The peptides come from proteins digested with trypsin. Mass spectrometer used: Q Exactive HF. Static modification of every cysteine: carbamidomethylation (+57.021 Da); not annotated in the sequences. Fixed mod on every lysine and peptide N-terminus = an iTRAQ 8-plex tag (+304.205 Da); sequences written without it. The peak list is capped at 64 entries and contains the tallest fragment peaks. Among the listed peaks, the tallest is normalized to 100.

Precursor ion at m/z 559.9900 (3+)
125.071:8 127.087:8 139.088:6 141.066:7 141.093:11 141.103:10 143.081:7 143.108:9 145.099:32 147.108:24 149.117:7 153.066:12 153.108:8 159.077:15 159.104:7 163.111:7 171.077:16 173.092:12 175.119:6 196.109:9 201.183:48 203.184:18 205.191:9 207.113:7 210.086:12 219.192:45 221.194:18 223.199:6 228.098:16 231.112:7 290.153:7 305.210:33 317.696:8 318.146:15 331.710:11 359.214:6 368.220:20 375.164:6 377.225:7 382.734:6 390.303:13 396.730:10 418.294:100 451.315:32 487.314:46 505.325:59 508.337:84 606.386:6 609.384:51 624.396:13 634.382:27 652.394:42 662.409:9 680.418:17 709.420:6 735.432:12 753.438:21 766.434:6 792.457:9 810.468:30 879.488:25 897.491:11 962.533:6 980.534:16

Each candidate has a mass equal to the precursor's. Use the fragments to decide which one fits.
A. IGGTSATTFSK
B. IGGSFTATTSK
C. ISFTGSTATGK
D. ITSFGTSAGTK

C, which is ISFTGSTATGK.

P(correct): 99%
What each peak is: 141.07 int. TG-H2O, 159.08 int. TG, 173.09 int. TA, 305.21 tag ion, 331.71 y(4)-H2O++, 390.30 a(1), 418.29 b(1), 451.32 y(1), 487.31 b(2)-H2O, 505.33 b(2), 508.34 y(2), 609.38 y(3), 624.40 a(3), 634.38 b(3)-H2O, 652.39 b(3), 662.41 y(4)-H2O, 680.42 y(4), 735.43 b(4)-H2O, 753.44 b(4), 792.46 b(5)-H2O, 810.47 b(5), 879.49 b(6)-H2O, 897.49 b(6), 980.53 b(7)-H2O